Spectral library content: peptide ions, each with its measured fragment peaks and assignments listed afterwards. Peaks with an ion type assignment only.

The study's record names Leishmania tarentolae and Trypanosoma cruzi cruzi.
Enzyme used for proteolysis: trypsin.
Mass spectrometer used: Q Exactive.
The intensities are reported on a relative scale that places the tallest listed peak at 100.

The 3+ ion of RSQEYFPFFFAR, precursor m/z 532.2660
-----
120.081:100 imm(F)
136.076:55 imm(Y)
175.119:15 y1
217.133:22 FP-CO internal
245.127:15 FP internal
246.155:7 y2
392.710:11 y6^2
393.224:10 y3
501.241:65 b4
540.293:34 y4
636.305:11 a5
664.301:49 b5
687.361:23 y5
783.375:33 a6
784.406:62 y6
811.374:26 b6
-----
Confidence in the match: very high, 99%

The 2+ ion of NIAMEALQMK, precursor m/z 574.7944
-----
84.045:4 imm(E-H2O)
84.081:5 imm(K-NH3)
86.097:35 imm(L/I)
87.056:6 a1
104.053:4 imm(M)
129.102:5 y1-H2O
147.113:4 y1
200.139:100 a2
203.085:3 AM internal
228.134:28 b2
278.152:6 y2
299.171:13 b3
313.186:3 ALQ internal
332.127:7 AME internal
388.202:6 y3-H2O
389.184:10 y3-NH3
403.163:7 AMEA internal
406.211:8 y3
519.296:6 y4
590.332:10 y5
701.362:3 y6-H2O
719.375:10 y6
850.410:16 y7
921.454:34 y8
-----
Confidence in the match: very high, 99%

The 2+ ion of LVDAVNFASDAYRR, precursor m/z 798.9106
-----
112.087:19 imm(R-NH3)
157.108:6 y1-H2O
175.119:93 y1
185.165:79 a2
187.071:7 DA internal
213.160:40 b2
285.155:6 AVN internal
286.140:28 VDA internal
328.187:61 b3
371.229:19 a4
385.208:8 VDAV internal
399.224:70 b4
400.184:7 DAVN internal
470.298:10 a5
498.293:14 b5
548.293:10 y4-NH3
565.321:100 y4
612.343:9 b6
635.322:78 y11^2
742.376:8 y13^2
750.358:13 y6-NH3
759.405:8 b7
767.382:9 y6
790.398:16 precursor-NH3^2
821.393:24 y7-NH3
830.437:9 b8
838.410:13 y7
968.457:17 y8-NH3
1082.504:51 y9-NH3
1099.530:27 y9
1181.574:19 y10-NH3
1367.636:21 y12-NH3
1422.703:24 b13
-----
Confidence in the match: very high, 99%